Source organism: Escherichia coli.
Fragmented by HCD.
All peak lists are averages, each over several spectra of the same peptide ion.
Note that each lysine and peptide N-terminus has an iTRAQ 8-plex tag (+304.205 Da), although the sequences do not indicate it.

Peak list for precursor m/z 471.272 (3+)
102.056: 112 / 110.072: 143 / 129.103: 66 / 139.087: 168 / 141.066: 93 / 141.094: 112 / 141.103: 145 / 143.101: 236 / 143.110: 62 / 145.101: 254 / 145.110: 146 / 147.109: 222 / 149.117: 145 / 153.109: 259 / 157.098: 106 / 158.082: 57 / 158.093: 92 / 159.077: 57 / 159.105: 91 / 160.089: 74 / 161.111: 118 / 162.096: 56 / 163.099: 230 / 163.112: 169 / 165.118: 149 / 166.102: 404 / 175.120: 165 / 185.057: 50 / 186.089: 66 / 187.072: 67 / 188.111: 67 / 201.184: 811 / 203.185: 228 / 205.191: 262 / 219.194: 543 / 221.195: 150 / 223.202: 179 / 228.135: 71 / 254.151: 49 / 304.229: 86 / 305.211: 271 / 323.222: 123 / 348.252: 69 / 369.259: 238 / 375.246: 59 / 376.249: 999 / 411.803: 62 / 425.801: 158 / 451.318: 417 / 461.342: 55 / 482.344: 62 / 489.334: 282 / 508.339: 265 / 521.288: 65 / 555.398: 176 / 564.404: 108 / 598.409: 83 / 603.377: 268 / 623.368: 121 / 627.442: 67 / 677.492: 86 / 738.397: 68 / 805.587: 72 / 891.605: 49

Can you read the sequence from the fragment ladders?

Precursor m/z = 471.272, charge = 3+, neutral mass = 1410.794 Da.

y ions read from the C-terminal end; the starting point is water plus a proton (19.018):
y1 451.318: +432.300 = K(+304.21)
y2 508.339: +57.021 = G
y3 623.368: +115.029 = D
y4 738.397: +115.029 = D
Whole peptide (MH+) minus the last y ion: 673.40 = a gap (residues unknown)

b ions: N-terminus first, starting mass one proton (1.007):
b1 376.249: +375.242 = A with the terminal +304.21
b2 489.334: +113.085 = L/I
b3 603.377: +114.043 = N

From b 603.377, y 738.397 and the neutral mass: 71.03 = A

Spectrum assigned to ALNADDGK (calc. 1410.793 Da). The ladders do not distinguish L from I.

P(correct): 0.99
Ions assigned: 376.249 b1; 451.318 y1; 489.334 b2; 305.211 tag ion; 603.377 b3; 508.339 y2; 623.368 y3; 348.252 a1; 738.397 y4; 461.342 a2